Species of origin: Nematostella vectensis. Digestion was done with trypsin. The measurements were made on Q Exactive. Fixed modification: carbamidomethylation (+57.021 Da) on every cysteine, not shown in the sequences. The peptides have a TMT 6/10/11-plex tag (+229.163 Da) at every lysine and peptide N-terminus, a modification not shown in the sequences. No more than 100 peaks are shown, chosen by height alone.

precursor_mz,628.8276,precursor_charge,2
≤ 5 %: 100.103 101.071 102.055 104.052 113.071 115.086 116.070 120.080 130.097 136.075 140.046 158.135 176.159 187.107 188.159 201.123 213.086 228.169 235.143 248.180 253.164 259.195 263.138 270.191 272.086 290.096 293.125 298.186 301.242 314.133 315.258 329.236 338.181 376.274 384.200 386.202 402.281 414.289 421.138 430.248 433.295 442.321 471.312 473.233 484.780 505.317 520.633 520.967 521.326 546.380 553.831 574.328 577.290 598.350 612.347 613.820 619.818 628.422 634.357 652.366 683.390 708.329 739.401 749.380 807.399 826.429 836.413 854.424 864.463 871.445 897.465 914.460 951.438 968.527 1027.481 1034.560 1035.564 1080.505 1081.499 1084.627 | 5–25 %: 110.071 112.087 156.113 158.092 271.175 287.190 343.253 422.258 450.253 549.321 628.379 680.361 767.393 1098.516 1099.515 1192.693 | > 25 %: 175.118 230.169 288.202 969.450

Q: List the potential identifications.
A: GYVMSSDLR, 0.99

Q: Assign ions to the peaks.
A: M immonium at 104.052; R-NH3 immonium at 112.087; Y immonium at 136.075; y1-NH3 at 158.092; y1 at 175.118; whole tag at 230.169; int. YV-CO at 235.143; a1 at 259.195; int. YV at 263.138; y2-H2O at 270.191; y2-NH3 at 271.175; int. SSD-H2O at 272.086; b1 at 287.190; y2 at 288.202; int. SSD at 290.096; y3-NH3 at 386.202; int. MSSD at 421.138; a2 at 422.258; b2 at 450.253; y4-NH3 at 473.233; a3 at 521.326; b3 at 549.321; y5 at 577.290; parent-H2O²⁺ at 619.818; a4 at 652.366; b4 at 680.361; y6 at 708.329; a5 at 739.401; b5-H2O at 749.380; b5 at 767.393; y7 at 807.399; a6 at 826.429; b6-H2O at 836.413; b6 at 854.424; b7-H2O at 951.438; b7 at 969.450

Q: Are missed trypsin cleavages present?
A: None.

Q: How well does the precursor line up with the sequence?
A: The computed m/z is 628.8290; the error is therefore -2.2 ppm.